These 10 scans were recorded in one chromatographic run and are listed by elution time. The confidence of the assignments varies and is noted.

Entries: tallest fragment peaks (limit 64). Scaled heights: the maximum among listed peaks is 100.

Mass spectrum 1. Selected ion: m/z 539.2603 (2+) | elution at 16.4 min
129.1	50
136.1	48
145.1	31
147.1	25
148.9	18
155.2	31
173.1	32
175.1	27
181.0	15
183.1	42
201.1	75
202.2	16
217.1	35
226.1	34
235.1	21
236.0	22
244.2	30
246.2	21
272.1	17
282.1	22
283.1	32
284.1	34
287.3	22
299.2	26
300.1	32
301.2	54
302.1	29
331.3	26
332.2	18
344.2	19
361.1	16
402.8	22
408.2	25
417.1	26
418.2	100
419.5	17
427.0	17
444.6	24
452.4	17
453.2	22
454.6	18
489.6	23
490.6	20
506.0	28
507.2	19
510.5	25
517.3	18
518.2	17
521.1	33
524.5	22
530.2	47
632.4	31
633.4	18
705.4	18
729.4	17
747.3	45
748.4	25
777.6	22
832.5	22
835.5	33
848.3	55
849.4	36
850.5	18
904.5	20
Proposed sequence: EVTDDVSSPK as its M+1 isotope
ID confidence: near certain, 99%
Close rivals: none
PTMs: none
Matched intensity: 32%
Cleavages seen: 8 of 9
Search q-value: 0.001
Peak assignments: 129.1 -> y1-H2O | 147.1 -> y1 | 201.1 -> a2 | 226.1 -> y2-H2O | 244.2 -> y2 | 331.3 -> y3 | 417.1 -> a4 | 418.2 -> y4 | 517.3 -> y5 | 632.4 -> y6 | 747.3 -> y7 | 748.4 -> y7 M+1 | 848.3 -> y8 | 849.4 -> y8 M+1

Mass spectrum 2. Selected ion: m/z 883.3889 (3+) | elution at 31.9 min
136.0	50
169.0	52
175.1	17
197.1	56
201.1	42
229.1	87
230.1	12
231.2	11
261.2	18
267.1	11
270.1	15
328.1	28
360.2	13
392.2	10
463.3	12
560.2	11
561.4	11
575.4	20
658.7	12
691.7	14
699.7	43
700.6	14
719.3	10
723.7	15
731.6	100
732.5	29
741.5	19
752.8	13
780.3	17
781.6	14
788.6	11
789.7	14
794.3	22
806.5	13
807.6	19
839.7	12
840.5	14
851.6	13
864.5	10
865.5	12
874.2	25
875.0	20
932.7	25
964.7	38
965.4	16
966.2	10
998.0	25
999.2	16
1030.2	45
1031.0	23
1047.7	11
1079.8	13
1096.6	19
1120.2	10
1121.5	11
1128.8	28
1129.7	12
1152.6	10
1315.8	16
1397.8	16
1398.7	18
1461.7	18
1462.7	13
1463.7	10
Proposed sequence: VEYPVMYSTDPENGHM[Oxidation]FNCIQR as its M+2 isotope
ID confidence: very likely, 90%
Close rivals: VEYPVMYSTDPEN[Deamidated]GHM[Oxidation]FNCIQR as its M+1 isotope - long shot, 10%
Either deamidation, or the instrument picked a heavier isotope.
PTMs: oxidation on M16
Matched intensity: 39%
Cleavages seen: 10 of 21
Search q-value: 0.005
Peak assignments, taking the likeliest candidate: 136.0 -> imm Y | 175.1 -> y1 | 201.1 -> a2 | 229.1 -> b2 | 392.2 -> b3 | 560.2 -> y14+++ or a5 | 561.4 -> y9++ | 719.3 -> b6 | 731.6 -> y12++ | 780.3 -> y6 | 839.7 -> y14++ | 851.6 -> b15-H2O++ | 864.5 -> b7-H2O | 964.7 -> y16++ | 1030.2 -> y17++ | 1079.8 -> y18++ | 1121.5 -> y9 | 1461.7 -> y12 | 1462.7 -> y12 M+1

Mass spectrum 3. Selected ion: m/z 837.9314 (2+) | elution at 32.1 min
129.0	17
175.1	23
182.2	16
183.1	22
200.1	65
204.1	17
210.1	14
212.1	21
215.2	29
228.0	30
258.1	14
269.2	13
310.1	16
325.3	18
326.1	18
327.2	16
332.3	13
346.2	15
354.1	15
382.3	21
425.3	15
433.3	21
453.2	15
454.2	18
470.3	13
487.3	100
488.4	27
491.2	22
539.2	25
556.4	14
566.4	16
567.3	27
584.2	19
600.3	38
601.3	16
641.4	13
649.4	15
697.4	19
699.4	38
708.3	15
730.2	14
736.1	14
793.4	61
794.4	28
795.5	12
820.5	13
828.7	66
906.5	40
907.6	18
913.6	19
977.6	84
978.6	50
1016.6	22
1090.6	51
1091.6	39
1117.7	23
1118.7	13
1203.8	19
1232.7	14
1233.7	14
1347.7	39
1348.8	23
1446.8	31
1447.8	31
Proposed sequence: QVVDDTCTLVIPQSR as its M+1 isotope
ID confidence: near certain, 99%
Close rivals: none
PTMs: none
Matched intensity: 43%
Cleavages seen: 10 of 14
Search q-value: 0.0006
Peak assignments: 175.1 -> y1 | 200.1 -> a2 | 210.1 -> b2-H2O | 228.0 -> b2 | 425.3 -> b4-NH3 | 470.3 -> y4-NH3 | 487.3 -> y4 | 488.4 -> y4 M+1 | 539.2 -> b5-H2O | 600.3 -> y5 | 601.3 -> y5 M+1 | 641.4 -> b6-NH3 | 699.4 -> y6 | 828.7 -> parent-H2O++ | 913.6 -> y8 | 1016.6 -> y9 | 1117.7 -> y10 | 1118.7 -> y10 M+1 | 1232.7 -> y11 | 1347.7 -> y12 | 1348.8 -> y12 M+1 | 1446.8 -> y13 | 1447.8 -> y13 M+1

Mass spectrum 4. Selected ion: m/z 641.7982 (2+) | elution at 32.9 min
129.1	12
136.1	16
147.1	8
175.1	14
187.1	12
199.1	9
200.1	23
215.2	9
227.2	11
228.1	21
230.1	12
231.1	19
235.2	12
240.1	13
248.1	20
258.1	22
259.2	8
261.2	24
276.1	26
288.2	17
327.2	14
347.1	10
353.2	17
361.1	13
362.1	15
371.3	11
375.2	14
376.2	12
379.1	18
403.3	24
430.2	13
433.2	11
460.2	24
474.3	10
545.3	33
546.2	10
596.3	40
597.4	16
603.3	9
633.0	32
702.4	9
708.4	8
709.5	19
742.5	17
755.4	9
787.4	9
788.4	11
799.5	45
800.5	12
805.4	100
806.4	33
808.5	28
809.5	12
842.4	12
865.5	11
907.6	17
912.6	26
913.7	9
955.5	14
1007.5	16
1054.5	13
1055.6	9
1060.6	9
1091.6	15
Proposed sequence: QFCVPGFQN[Deamidated]NK
ID confidence: toss-up, 45%
Close rivals: QFCVPGFQ[Deamidated]NNK - toss-up, 45%; QFCVPGFQNN[Deamidated]K - long shot, 5%
The doubt is over which residue is modified.
Peak assignments, taking the likeliest candidate: 147.1 -> y1 | 248.1 -> a2 | 258.1 -> b2-H2O | 261.2 -> y2 | 276.1 -> b2 | 361.1 -> b3-H2O | 362.1 -> b3-NH3 | 376.2 -> y3 | 379.1 -> b3 | 403.3 -> y7++ | 460.2 -> b4-H2O | 633.0 -> parent-H2O++ | 708.4 -> y6 | 788.4 -> y7-NH3 | 805.4 -> y7 | 806.4 -> y7 M+1 | 907.6 -> b8 | 1007.5 -> y9

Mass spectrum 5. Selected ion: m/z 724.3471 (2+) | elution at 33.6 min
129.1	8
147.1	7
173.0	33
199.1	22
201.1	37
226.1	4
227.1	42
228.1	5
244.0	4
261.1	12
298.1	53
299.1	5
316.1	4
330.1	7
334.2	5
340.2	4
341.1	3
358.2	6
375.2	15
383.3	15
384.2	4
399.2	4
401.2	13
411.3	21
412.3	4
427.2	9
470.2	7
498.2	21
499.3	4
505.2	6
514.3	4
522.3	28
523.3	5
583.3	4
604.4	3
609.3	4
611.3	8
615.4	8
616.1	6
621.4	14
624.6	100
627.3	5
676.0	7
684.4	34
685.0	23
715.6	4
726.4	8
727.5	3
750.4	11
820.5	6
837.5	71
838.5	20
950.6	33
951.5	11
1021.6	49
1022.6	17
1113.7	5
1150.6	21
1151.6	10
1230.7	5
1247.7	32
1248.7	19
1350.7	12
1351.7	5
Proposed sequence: PCPEAISEVFNNK
ID confidence: near certain, 99%
Close rivals: none
PTMs: none
Matched intensity: 73%
Cleavages seen: 12 of 12
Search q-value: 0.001
Peak assignments: 129.1 -> y1-H2O | 147.1 -> y1 | 173.0 -> a2 | 201.1 -> b2 | 261.1 -> y2 | 298.1 -> b3 | 358.2 -> y3-NH3 | 375.2 -> y3 | 399.2 -> a4 | 427.2 -> b4 | 470.2 -> a5 | 498.2 -> b5 | 499.3 -> b5 M+1 | 522.3 -> y4 | 523.3 -> y4 M+1 | 583.3 -> a6 | 604.4 -> y5-NH3 | 611.3 -> b6 | 615.4 -> y11-H2O++ | 621.4 -> y5 | 624.6 -> y11++ | 676.0 -> y12++ | 715.6 -> parent-H2O++ | 750.4 -> y6 | 820.5 -> y7-NH3 | 837.5 -> y7 | 838.5 -> y7 M+1 | 950.6 -> y8 | 951.5 -> y8 M+1 | 1021.6 -> y9 | 1022.6 -> y9 M+1 | 1150.6 -> y10 | 1151.6 -> y10 M+1 | 1230.7 -> y11-NH3 | 1247.7 -> y11 | 1248.7 -> y11 M+1 | 1350.7 -> y12 | 1351.7 -> y12 M+1

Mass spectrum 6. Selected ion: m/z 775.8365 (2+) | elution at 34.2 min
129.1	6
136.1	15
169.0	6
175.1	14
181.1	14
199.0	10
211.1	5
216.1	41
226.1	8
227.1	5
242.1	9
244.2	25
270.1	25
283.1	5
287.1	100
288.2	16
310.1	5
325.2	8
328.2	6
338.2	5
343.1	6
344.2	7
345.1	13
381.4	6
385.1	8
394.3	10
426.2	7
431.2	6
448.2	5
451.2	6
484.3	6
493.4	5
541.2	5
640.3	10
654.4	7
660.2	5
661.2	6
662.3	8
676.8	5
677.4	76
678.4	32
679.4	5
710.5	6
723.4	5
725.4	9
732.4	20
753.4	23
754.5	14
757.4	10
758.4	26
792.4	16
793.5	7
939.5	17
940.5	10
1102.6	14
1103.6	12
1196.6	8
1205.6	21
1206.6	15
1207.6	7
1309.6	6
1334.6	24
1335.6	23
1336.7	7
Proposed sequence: SQECYFDPELYR as its M+1 isotope
ID confidence: near certain, 99%
Close rivals: none
PTMs: none
Matched intensity: 46%
Cleavages seen: 9 of 11
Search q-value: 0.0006
Peak assignments: 136.1 -> imm Y | 175.1 -> y1 | 199.0 -> b2-NH3 | 216.1 -> b2 | 328.2 -> b3-NH3 | 338.2 -> y2 | 345.1 -> b3 | 431.2 -> b4-NH3 | 448.2 -> b4 | 451.2 -> y3 | 677.4 -> y5 | 678.4 -> y5 M+1 | 758.4 -> b6 | 792.4 -> y6 | 793.5 -> y6 M+1 | 939.5 -> y7 | 940.5 -> y7 M+1 | 1102.6 -> y8 | 1205.6 -> y9 | 1206.6 -> y9 M+1 | 1334.6 -> y10 | 1335.6 -> y10 M+1

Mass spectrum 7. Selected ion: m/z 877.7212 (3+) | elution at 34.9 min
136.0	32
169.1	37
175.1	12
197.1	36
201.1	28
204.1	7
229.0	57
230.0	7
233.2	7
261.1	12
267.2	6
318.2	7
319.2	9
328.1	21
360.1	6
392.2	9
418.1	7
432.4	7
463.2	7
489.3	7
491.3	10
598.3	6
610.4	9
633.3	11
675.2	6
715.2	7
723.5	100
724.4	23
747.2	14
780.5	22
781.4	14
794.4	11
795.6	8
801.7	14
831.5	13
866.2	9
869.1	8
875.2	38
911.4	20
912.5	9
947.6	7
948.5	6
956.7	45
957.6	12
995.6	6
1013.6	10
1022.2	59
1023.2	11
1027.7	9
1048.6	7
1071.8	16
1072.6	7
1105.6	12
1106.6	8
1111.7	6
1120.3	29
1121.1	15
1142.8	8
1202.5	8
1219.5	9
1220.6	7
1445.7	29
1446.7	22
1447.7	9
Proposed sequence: VEYPVMYSTDPENGHMFNCIQR as its M+1 isotope
ID confidence: very likely, 90%
Close rivals: VEYPVMYSTDPEN[Deamidated]GHMFNCIQR - long shot, 10%
Either deamidation, or the instrument picked a heavier isotope.
PTMs: none
Matched intensity: 65%
Cleavages seen: 16 of 21
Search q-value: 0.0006
Peak assignments, taking the likeliest candidate: 136.0 -> imm Y | 175.1 -> y1 | 201.1 -> a2 | 229.0 -> b2 | 392.2 -> b3 | 489.3 -> b4 | 610.4 -> y10++ | 633.3 -> y5 | 675.2 -> y11++ | 723.5 -> y12++ | 747.2 -> y19+++ | 780.5 -> y6 | 781.4 -> y6 M+1 | 801.7 -> y20+++ | 831.5 -> y14++ | 875.2 -> y15++ | 911.4 -> y7 | 912.5 -> y7 M+1 | 947.6 -> y16-H2O++ | 956.7 -> y16++ | 1022.2 -> y17++ | 1048.6 -> y8 | 1071.8 -> y18++ | 1105.6 -> y9 | 1106.6 -> y9 M+1 | 1120.3 -> y19++ | 1202.5 -> y10-NH3 | 1219.5 -> y10 | 1220.6 -> y10 M+1 | 1445.7 -> y12 | 1446.7 -> y12 M+1

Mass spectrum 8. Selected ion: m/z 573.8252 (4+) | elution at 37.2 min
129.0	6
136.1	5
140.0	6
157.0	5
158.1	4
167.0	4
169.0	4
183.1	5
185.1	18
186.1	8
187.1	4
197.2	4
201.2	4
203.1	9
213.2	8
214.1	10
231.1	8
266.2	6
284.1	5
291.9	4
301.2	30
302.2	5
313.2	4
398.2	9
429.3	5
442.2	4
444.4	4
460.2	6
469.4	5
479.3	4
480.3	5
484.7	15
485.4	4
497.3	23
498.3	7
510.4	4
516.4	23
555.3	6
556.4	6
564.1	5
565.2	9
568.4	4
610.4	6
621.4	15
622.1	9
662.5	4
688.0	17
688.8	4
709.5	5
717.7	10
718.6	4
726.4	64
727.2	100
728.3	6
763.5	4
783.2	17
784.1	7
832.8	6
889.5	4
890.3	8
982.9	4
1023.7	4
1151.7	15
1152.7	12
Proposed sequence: ETPSVNVIPLPRPSDFIKPGK as its M+1 isotope
ID confidence: very likely, 90%
Close rivals: none
PTMs: none
Matched intensity: 34%
Cleavages seen: 8 of 20
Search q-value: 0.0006
Peak assignments: 203.1 -> a2 | 213.2 -> b2-H2O | 231.1 -> b2 | 284.1 -> y3-NH3 | 301.2 -> y3 | 398.2 -> b4-NH3 | 429.3 -> y4 | 484.7 -> y13+++ | 610.4 -> b6-H2O | 621.4 -> y11++ | 688.0 -> y19+++ | 726.4 -> y13++ | 783.2 -> y14++ | 889.5 -> y16++ | 982.9 -> y18++

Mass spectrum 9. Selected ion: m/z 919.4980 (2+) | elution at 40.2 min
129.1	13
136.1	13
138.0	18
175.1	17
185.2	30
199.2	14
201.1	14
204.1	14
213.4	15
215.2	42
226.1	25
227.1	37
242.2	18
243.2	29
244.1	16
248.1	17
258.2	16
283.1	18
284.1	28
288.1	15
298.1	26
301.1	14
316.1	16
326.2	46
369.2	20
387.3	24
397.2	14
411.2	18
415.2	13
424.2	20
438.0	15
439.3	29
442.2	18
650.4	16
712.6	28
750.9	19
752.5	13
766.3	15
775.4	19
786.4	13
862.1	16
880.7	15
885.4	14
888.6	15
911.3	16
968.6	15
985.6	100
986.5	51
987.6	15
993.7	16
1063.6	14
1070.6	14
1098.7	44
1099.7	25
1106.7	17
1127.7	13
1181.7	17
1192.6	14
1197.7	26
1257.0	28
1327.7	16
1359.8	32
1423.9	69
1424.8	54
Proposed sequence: VN[Deamidated]SLPEVLPILNSNEAK
ID confidence: very likely, 85%
Close rivals: none
PTMs: deamidation on N2
Matched intensity: 42%
Cleavages seen: 7 of 16
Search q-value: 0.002
Peak assignments: 129.1 -> y1-H2O | 215.2 -> b2 | 284.1 -> b3-H2O | 387.3 -> a4 | 397.2 -> b4-H2O | 415.2 -> b4 | 712.6 -> y13++ | 775.4 -> y7 | 888.6 -> y8 | 985.6 -> y9 | 986.5 -> y9 M+1 | 1063.6 -> b10 | 1098.7 -> y10 | 1099.7 -> y10 M+1 | 1197.7 -> y11 | 1359.8 -> b13-H2O | 1423.9 -> y13 | 1424.8 -> y13 M+1

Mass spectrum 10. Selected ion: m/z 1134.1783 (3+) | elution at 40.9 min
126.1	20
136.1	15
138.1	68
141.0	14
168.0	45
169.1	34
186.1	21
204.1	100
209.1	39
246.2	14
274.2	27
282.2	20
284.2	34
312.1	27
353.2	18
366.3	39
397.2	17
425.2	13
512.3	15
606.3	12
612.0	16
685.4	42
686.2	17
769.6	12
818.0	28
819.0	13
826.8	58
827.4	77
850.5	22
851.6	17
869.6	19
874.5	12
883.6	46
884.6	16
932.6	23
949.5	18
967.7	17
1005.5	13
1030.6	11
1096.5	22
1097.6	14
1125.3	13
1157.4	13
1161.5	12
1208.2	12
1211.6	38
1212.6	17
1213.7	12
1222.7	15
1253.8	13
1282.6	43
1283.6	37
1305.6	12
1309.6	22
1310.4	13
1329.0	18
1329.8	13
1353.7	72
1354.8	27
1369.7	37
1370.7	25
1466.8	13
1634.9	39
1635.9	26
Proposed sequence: AHCLSEVEHDTM[Oxidation]PADLPAIAADFVEDQEVCK as its M+1 isotope
ID confidence: near certain, 98%
Close rivals: none
PTMs: oxidation on M12
Matched intensity: 52%
Cleavages seen: 16 of 30
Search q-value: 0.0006
Peak assignments: 209.1 -> b2 | 284.2 -> a3 | 312.1 -> b3 | 397.2 -> a4 | 425.2 -> b4 | 512.3 -> b5 | 606.3 -> y5 | 612.0 -> b11++ | 685.4 -> b12++ | 769.6 -> b14++ or y14++ | 826.8 -> b15++ | 850.5 -> y7 | 869.6 -> b8 | 874.5 -> y16++ or b16-H2O++ | 883.6 -> b16++ | 949.5 -> y8 | 967.7 -> y18++ or b18++ | 1030.6 -> y28+++ | 1096.5 -> y9 | 1097.6 -> y9 M+1 | 1211.6 -> y10 | 1212.6 -> y10 M+1 | 1222.7 -> b11 | 1282.6 -> y11 | 1283.6 -> y11 M+1 | 1353.7 -> y12 | 1354.8 -> y12 M+1 | 1369.7 -> b12 | 1370.7 -> b12 M+1 | 1466.8 -> y13 or b13 | 1634.9 -> y15 | 1635.9 -> y15 M+1

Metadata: The sample material stems from Mus musculus. The study asks how the peripheral nerve myelin proteome changes with ageing in mice. Myelin fractions were isolated from pooled sciatic nerves of young (2-3 months) and old (18 months) mice, with three pools per age, and analysed by label-free proteomics. The enzyme used for digestion was trypsin. Acquisition: HCD on Orbitrap Fusion Lumos. Fragment masses are of low resolution, good to about 0.5 m/z.